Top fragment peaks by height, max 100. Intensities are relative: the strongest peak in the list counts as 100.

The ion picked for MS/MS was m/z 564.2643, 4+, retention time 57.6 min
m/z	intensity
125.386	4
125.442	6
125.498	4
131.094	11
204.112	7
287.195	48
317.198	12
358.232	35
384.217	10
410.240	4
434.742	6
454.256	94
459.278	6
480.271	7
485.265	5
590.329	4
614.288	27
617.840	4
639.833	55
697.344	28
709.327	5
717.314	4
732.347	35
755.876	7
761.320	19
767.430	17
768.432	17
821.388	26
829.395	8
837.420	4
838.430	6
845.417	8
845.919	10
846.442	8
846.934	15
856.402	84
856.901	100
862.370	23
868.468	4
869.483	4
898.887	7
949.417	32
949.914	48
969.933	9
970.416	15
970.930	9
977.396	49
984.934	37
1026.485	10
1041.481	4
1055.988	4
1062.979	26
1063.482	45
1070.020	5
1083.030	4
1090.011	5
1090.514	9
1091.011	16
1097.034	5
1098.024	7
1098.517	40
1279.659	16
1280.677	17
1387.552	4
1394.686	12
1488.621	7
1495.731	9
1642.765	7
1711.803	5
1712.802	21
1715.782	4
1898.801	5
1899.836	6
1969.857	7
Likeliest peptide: WLHC(cam)M(ox)TDDPPTTNPPTARK (0.99)
PTMs: carbamidomethylation on C4 and oxidation on M5 | Theoretical neutral mass: 2253.0307 Da | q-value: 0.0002 | Protein match: NADH dehydrogenase [ubiquinone] 1 alpha subcomplex subunit 12 (Ndufa12, Q7TMF3) | Position in protein: 89-107 | Observed mass: 2253.028 Da | Order taken from the database: D8-P10, N13-P15
Annotated peaks:
131.094	z1
204.112	c1
287.195	z2
317.198	c2
358.232	z3
384.217	z7 2+
434.742	z8 2+
454.256	c3
459.278	z4
485.265	z9 2+
614.288	c4
639.833	z12 2+
697.344	z13 2+
761.320	c5
767.430	z7
768.432	z7+H
821.388	z15 2+
862.370	c6
868.468	z8
869.483	z8+H
898.887	c15 2+
949.417	c16 2+
949.914	c16 2+ iso1
969.933	z17 2+
977.396	c7
984.934	c17 2+
1026.485	z18 2+
1062.979	c18 2+
1063.482	c18 2+ iso1
1279.659	z12+H
1394.686	z13+H
1488.621	c12
1495.731	z14+H
1642.765	z15+H

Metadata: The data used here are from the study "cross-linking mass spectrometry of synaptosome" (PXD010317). Derived from Mus musculus. Synaptosomes/microsomes isolated by sucrose-gradient centrifugation, cross-linked with 1 mM DSSO, reduced, alkylated, Lys-C/trypsin digested, SCX fractionated; C18 reversed-phase LC on Orbitrap with CID-MS2-MS3-ETD-MS2 acquisition. The proteins had been digested by trypsin. The measurements used LTQ Orbitrap Elite as the mass spectrometer and ETD for fragmentation.